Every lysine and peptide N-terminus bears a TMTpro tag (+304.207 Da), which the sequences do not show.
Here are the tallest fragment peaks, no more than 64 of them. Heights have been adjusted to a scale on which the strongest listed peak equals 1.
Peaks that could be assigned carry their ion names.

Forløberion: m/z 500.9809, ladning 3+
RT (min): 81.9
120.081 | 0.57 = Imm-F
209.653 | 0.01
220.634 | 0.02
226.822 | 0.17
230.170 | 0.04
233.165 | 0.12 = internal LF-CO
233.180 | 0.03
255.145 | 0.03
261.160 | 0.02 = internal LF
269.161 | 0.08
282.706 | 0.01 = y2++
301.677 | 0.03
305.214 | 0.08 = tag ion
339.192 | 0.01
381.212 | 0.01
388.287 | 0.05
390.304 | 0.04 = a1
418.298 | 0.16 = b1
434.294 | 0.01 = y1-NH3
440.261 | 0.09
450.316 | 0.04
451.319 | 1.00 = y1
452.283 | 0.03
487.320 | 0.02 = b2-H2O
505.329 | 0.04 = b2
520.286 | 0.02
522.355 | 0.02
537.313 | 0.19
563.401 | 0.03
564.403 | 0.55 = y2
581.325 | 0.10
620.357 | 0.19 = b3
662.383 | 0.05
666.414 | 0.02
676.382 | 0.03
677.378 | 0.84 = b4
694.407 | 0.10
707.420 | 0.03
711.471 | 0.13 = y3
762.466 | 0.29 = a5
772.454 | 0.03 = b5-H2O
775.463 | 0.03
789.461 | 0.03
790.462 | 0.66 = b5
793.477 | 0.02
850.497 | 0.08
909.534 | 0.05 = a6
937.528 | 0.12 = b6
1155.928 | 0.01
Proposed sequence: LSDGLFLK (0.99)
Mass error: +0.0 ppm
Share of listed intensity explained: 78%
Cleavages seen: 7 of 7
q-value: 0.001
Source protein: 3-isopropylmalate dehydrogenase (leuB, Q6MNJ0)
Species: Bdellovibrio bacteriovorus
Observed mass: 1499.921 Da
Order not fixed by the main ion series: none
Likely co-fragmented peptide: FELVGIPPAPR, charge 3, m/z 500.63; its peaks: 440.261 is y4, 537.313 is y5, 581.325 is b2, 694.407 is b3, 707.420 is y7, 793.477 is b4, 850.497 is b5

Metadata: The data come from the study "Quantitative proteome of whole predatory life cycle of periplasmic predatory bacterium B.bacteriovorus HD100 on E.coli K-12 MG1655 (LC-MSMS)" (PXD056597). Sample origin: Bdellovibrio bacteriovorus HD100. Sample details: strain: HD100 and K-12 MG1655; material: cell pellet; genotype: wild type; medium: Ca/HEPES buffer. The peptides result from digestion with trypsin. The data come from Orbitrap Fusion Lumos.